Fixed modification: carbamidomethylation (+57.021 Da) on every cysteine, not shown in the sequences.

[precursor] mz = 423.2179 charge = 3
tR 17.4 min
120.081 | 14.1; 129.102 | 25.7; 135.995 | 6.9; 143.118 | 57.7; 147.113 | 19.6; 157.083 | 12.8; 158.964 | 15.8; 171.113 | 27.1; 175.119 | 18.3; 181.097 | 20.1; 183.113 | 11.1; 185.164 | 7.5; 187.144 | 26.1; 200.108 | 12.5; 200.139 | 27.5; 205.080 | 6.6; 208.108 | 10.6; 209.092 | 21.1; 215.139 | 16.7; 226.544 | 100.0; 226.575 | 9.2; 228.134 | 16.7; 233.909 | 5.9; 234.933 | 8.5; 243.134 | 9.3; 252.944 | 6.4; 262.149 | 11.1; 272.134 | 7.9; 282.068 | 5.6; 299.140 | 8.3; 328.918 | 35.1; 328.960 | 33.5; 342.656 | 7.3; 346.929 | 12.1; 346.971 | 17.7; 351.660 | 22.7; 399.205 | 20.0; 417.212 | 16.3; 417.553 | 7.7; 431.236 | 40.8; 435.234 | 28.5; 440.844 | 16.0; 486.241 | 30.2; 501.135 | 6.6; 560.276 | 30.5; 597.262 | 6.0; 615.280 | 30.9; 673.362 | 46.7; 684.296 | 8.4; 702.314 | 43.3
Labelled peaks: y6 (702.314) | y5 (615.280) | y4 (486.241) | b4-H2O (435.234) | y6²⁺ (351.660) | b2-NH3 (209.092) | y3 (399.205) | y1 (175.119) | precursor-H2O³⁺ (417.212) | y3²⁺ (200.108) | y2 (262.149) | b2-H2O (208.108) | y6-H2O (684.296) | y5-H2O²⁺ (299.140) | y6-H2O²⁺ (342.656)
Sequence: QPLNISESHSR
P(correct): 99%
Mods: none
Mass error: +0.2 ppm
Share of listed intensity explained: 29%
Protein: Transcription factor (FOMPIDRAFT_1038218, S8DUM3)
Location: 489-499
Precursor neutral mass: 1266.632 Da
Stretches of unproven order: Q1-I5

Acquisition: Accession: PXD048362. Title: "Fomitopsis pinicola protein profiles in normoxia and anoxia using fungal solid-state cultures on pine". Taxonomy: Fomitopsis pinicola. Enzyme: trypsin. Analysis was carried out on Orbitrap Exploris 480.